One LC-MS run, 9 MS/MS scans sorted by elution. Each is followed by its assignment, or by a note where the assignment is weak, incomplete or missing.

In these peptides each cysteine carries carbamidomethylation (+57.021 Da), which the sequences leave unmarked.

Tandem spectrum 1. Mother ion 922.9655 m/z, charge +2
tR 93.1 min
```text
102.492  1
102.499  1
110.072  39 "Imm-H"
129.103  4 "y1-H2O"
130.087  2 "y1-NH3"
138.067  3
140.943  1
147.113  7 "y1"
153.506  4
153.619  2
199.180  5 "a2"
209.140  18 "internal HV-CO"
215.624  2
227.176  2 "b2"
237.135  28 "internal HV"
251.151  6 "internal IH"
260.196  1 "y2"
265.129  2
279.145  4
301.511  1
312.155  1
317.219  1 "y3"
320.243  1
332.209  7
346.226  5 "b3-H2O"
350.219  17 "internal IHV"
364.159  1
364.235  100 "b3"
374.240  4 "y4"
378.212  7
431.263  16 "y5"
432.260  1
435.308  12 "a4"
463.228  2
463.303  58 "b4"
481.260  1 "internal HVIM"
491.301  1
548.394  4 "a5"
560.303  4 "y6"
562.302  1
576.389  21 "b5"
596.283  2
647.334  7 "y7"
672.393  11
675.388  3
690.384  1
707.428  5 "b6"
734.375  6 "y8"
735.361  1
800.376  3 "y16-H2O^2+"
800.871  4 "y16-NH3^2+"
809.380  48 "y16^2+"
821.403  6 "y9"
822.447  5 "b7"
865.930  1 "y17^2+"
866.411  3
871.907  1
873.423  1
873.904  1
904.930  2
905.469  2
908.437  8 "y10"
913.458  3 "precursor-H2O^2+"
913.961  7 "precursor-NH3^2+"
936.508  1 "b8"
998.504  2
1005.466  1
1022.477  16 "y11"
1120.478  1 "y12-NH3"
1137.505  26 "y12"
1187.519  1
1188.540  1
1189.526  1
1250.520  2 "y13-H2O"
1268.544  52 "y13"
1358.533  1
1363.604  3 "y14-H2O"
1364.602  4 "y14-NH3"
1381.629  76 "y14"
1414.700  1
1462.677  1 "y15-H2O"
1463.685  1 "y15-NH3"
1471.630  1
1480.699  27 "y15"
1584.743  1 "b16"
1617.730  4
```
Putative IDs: {"LIHVIMDNSSSSEGGGLK as its M+1 isotope": "high, 99%"}
Modifications: none | Share of listed intensity explained: 89%

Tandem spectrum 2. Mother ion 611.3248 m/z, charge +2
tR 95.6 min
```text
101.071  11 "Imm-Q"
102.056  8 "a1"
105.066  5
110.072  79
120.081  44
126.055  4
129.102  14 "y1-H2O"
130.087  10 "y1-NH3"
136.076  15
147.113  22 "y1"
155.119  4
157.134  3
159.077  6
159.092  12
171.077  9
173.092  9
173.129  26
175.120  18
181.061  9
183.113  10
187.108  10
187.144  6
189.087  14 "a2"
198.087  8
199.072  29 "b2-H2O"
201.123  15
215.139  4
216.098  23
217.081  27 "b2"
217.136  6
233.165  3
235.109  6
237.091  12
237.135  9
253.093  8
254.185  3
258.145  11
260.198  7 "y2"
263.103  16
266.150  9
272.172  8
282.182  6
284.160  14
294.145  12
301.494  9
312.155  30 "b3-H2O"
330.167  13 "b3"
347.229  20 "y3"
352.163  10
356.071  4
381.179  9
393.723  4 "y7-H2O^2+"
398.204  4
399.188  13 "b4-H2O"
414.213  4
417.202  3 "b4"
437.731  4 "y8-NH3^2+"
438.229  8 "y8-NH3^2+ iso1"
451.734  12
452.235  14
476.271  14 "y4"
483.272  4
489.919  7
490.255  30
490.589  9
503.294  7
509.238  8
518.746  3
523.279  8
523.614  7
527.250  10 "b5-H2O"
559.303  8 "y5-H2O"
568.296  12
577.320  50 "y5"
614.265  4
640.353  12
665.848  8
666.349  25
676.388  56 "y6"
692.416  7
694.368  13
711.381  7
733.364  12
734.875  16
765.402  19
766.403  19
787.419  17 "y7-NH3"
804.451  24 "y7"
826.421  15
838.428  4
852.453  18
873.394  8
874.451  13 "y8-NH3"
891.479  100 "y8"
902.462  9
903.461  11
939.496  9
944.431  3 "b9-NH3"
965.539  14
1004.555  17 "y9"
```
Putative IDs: {"ESISQVTESLK as its M+1 isotope": "high, 99%"}
Modifications: none | Share of listed intensity explained: 40%

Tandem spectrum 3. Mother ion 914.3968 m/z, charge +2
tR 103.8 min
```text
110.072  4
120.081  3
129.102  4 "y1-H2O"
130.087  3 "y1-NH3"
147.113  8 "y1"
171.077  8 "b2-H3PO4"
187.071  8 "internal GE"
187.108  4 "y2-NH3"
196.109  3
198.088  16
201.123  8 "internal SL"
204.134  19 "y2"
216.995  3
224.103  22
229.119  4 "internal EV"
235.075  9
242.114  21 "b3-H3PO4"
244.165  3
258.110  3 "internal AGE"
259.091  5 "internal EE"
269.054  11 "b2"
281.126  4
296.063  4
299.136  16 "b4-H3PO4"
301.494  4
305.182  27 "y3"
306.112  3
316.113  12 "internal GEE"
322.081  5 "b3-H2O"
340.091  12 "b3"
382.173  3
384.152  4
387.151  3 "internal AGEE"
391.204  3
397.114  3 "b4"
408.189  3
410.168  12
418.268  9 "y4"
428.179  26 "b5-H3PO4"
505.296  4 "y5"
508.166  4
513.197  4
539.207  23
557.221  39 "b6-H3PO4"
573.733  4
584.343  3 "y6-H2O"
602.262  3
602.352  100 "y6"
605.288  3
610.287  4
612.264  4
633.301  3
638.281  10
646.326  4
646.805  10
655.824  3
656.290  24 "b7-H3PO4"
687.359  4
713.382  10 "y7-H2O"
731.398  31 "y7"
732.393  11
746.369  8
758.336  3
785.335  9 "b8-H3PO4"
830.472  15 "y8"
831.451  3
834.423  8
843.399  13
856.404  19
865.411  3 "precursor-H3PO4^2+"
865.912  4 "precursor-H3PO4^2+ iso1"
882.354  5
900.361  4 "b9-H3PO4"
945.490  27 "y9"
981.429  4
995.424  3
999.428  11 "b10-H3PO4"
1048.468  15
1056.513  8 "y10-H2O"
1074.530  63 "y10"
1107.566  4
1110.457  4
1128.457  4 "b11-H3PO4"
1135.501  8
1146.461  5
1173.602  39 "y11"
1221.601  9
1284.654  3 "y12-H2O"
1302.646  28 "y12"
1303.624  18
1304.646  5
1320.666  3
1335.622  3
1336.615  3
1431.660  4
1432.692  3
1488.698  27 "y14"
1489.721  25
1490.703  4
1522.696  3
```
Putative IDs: {"S[+79.9663]TAGEEVEDVEPSLTGK": "fairly high, 90%", "ST[+79.9663]AGEEVEDVEPSLTGK": "very low, 10%"}
The doubt is over which residue is modified.
Modifications: phosphorylation on S1 | Error: -1.8 ppm | Share of listed intensity explained: 64%

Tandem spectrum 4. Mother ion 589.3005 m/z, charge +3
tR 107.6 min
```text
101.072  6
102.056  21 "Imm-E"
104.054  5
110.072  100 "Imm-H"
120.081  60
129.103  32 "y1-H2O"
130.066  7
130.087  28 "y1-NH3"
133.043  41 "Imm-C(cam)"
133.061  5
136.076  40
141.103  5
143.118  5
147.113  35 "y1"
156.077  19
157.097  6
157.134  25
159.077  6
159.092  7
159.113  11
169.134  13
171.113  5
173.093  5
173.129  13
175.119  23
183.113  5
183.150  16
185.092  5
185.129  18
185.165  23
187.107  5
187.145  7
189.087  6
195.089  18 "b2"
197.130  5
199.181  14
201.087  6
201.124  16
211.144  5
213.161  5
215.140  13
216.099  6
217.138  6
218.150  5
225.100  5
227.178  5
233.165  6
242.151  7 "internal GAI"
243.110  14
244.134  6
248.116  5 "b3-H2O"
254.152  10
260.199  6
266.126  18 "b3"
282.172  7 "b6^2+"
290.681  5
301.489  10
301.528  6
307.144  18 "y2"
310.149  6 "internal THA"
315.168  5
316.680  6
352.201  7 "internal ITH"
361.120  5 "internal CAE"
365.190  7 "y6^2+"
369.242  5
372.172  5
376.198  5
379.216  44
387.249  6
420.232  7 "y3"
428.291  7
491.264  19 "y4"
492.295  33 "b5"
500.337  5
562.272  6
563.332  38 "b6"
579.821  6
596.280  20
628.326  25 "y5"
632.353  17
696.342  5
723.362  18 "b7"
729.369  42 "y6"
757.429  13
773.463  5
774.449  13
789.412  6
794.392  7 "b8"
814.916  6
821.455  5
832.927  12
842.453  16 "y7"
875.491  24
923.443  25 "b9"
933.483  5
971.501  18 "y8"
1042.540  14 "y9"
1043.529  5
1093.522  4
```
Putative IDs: {"HGAILACAEITHALCK as its M+1 isotope": "high, 99%"}
Modifications: only the fixed ones | Share of listed intensity explained: 45%

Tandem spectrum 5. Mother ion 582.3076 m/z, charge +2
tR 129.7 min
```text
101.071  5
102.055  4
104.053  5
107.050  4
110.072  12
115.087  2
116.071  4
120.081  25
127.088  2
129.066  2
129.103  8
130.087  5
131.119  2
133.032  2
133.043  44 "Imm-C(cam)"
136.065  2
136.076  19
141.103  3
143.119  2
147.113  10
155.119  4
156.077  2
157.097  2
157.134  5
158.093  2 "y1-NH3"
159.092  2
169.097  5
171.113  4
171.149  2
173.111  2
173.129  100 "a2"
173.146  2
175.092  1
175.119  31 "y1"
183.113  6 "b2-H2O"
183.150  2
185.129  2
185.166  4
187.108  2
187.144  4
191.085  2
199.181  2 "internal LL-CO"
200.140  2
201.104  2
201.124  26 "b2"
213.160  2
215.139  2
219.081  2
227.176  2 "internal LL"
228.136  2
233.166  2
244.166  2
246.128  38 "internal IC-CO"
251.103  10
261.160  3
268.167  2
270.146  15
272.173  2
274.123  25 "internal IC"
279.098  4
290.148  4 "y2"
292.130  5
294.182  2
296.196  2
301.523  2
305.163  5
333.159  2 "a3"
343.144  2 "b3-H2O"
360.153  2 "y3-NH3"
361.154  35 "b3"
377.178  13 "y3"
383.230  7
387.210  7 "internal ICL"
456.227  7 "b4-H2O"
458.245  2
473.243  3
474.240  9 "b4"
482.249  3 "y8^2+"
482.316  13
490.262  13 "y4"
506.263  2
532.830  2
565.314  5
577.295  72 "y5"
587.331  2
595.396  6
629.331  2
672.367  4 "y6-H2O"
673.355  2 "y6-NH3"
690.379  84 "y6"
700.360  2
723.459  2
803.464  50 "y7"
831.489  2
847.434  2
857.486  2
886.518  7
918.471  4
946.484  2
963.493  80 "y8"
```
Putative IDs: {"SICLLSLSDR": "high, 99%"}
Modifications: only the fixed ones | Error: -0.8 ppm | Share of listed intensity explained: 69% | Peptide ends: one end was not made by the enzyme

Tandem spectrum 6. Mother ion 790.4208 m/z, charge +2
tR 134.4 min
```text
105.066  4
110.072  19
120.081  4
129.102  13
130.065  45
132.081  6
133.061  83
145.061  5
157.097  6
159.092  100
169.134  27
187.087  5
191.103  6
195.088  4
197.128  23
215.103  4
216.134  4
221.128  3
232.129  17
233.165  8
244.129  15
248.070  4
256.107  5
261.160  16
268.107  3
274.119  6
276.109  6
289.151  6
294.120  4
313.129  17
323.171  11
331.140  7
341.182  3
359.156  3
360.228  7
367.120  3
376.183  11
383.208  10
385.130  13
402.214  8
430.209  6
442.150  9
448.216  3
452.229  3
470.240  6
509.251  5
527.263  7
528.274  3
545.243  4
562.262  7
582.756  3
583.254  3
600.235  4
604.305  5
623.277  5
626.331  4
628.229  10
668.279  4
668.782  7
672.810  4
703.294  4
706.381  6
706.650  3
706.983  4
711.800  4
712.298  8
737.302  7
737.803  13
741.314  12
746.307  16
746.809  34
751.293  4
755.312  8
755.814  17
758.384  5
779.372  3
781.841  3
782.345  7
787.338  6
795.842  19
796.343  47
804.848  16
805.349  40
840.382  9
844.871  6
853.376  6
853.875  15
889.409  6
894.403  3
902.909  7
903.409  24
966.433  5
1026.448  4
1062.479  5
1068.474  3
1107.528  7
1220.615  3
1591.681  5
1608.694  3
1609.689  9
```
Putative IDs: no reliable match

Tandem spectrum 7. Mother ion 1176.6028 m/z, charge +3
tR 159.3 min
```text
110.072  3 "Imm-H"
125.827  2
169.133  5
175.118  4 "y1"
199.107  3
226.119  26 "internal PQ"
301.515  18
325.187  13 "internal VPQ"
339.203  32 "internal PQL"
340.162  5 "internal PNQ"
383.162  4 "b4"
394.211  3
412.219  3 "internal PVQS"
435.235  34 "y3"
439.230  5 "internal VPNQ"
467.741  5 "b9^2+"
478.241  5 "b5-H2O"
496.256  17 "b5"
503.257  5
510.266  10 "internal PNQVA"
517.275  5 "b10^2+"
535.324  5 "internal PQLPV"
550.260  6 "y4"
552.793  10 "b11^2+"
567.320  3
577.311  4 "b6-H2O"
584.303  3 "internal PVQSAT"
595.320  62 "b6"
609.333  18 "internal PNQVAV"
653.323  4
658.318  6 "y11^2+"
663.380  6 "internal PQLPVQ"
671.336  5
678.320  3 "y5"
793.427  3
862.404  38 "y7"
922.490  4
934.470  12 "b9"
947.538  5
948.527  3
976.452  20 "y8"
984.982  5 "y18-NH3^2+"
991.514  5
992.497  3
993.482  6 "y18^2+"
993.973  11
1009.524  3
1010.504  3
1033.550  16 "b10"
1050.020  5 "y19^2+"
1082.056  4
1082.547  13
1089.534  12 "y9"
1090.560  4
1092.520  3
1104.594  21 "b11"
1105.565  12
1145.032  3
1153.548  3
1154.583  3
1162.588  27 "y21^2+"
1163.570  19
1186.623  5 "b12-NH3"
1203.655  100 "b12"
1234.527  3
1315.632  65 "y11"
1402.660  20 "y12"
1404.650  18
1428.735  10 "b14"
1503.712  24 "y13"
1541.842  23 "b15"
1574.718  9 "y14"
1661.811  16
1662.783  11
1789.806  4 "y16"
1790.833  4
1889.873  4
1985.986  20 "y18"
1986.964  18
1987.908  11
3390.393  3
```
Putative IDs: {"SAHSLVPNQVAVPQLPVQSATSPELNPSQDPYR as its M+1 isotope": "high, 99%"}
Modifications: none | Share of listed intensity explained: 75%

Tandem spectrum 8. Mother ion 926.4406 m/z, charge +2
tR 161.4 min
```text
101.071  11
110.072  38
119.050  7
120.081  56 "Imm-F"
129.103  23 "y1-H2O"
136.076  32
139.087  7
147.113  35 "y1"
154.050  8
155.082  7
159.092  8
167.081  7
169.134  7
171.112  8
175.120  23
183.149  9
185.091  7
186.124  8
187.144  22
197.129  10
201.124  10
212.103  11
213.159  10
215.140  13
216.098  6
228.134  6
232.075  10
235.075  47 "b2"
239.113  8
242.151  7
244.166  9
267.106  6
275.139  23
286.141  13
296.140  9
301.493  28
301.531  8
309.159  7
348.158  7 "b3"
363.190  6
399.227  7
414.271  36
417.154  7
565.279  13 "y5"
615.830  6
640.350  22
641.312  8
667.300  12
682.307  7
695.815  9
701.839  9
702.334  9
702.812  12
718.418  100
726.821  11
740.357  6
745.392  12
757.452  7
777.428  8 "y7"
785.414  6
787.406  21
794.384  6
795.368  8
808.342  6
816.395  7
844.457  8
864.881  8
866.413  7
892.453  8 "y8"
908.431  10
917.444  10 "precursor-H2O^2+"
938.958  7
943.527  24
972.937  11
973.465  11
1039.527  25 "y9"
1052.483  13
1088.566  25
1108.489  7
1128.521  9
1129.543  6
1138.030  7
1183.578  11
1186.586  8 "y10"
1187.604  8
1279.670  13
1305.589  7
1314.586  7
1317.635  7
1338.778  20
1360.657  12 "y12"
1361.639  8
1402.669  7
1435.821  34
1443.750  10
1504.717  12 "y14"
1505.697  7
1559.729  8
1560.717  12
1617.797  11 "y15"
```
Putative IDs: {"SM[+15.9949]LGSSSFFDVISTTEK": "high, 99%"}
Modifications: oxidation on M2 | Error: +3.2 ppm | Share of listed intensity explained: 21%

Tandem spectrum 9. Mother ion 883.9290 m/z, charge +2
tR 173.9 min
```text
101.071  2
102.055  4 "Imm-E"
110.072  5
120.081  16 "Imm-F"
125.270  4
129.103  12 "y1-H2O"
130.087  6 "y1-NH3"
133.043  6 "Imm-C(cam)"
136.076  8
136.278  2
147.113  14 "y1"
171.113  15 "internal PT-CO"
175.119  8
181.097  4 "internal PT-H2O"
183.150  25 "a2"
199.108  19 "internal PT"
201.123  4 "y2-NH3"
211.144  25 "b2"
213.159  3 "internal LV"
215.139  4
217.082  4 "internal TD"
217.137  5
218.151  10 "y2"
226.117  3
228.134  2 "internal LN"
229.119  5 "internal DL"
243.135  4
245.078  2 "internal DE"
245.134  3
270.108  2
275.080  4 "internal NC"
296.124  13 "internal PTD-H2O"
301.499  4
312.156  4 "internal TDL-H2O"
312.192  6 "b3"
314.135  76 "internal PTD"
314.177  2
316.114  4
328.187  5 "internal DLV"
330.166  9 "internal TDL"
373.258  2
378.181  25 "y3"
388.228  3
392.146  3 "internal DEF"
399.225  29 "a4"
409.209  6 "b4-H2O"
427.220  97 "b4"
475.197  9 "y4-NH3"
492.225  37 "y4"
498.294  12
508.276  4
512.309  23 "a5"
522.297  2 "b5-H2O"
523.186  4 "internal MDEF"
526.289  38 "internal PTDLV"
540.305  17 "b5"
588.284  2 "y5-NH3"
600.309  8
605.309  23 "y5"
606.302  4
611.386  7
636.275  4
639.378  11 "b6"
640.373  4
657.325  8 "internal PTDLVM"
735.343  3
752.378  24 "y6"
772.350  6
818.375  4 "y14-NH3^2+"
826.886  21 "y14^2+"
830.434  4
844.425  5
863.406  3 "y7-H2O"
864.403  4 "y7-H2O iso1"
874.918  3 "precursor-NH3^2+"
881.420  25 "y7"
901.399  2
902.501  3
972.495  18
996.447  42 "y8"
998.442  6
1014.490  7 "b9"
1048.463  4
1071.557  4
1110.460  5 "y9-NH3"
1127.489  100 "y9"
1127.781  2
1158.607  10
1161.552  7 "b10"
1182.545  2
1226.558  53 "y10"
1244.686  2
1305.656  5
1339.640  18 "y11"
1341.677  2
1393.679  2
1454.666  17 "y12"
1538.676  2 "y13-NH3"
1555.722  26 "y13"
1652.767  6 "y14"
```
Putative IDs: {"IPTDLVMDEFLNCAK as its M+1 isotope": "high, 99%"}
Modifications: only the fixed ones | Share of listed intensity explained: 84%

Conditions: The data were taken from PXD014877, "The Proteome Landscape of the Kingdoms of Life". The protein sample was treated with trypsin for digestion. Mass spectrometer: Q Exactive. Fragmentation method: HCD.